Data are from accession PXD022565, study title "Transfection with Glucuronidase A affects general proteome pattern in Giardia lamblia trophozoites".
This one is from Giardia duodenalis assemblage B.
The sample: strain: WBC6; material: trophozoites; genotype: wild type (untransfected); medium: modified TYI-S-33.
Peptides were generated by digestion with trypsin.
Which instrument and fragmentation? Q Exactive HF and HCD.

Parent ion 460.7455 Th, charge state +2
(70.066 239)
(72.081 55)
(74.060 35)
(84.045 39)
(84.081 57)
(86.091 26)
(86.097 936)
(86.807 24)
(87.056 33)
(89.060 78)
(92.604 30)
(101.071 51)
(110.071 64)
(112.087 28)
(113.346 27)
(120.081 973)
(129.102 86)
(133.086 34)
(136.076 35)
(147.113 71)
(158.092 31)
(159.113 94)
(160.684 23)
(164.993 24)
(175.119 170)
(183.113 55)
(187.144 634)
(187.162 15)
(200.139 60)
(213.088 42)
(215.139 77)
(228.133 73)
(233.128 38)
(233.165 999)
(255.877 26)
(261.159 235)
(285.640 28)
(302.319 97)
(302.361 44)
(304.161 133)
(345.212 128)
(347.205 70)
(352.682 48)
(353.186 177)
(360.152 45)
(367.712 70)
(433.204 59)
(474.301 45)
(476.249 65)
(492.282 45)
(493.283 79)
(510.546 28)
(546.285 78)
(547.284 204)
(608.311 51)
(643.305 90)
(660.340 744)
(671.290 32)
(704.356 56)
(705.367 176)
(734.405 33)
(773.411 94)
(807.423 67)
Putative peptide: FINLEER 99%
PTMs: none | Chemical formula: C41H65N11O13 | Cleavages seen: 6 of 6 | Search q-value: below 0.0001 | Neutral mass: 919.476 Da
Peak annotations:
(70.066 239) "n/a"
(72.081 55) "n/a"
(74.060 35) "n/a"
(84.045 39) "imm E-H2O"
(84.081 57) "n/a"
(86.091 26) "n/a"
(86.097 936) "imm L/I"
(86.807 24) "n/a"
(87.056 33) "imm N"
(89.060 78) "n/a"
(92.604 30) "n/a"
(101.071 51) "n/a"
(110.071 64) "n/a"
(112.087 28) "imm R-NH3"
(113.346 27) "n/a"
(120.081 973) "imm F"
(129.102 86) "n/a"
(133.086 34) "n/a"
(136.076 35) "n/a"
(147.113 71) "n/a"
(158.092 31) "y1-NH3"
(159.113 94) "n/a"
(160.684 23) "n/a"
(164.993 24) "n/a"
(175.119 170) "y1"
(183.113 55) "n/a"
(187.144 634) "n/a"
(187.162 15) "n/a"
(200.139 60) "int. IN-CO"
(213.088 42) "n/a"
(215.139 77) "n/a"
(228.133 73) "int. IN"
(233.128 38) "n/a"
(233.165 999) "a2"
(255.877 26) "n/a"
(261.159 235) "b2"
(285.640 28) "n/a"
(302.319 97) "n/a"
(302.361 44) "n/a"
(304.161 133) "y2"
(345.212 128) "n/a"
(347.205 70) "a3"
(352.682 48) "n/a"
(353.186 177) "n/a"
(360.152 45) "n/a"
(367.712 70) "n/a"
(433.204 59) "y3"
(474.301 45) "n/a"
(476.249 65) "n/a"
(492.282 45) "n/a"
(493.283 79) "n/a"
(510.546 28) "n/a"
(546.285 78) "y4"
(547.284 204) "n/a"
(608.311 51) "n/a"
(643.305 90) "y5-NH3"
(660.340 744) "n/a"
(671.290 32) "n/a"
(704.356 56) "n/a"
(705.367 176) "n/a"
(734.405 33) "n/a"
(773.411 94) "y6"
(807.423 67) "n/a"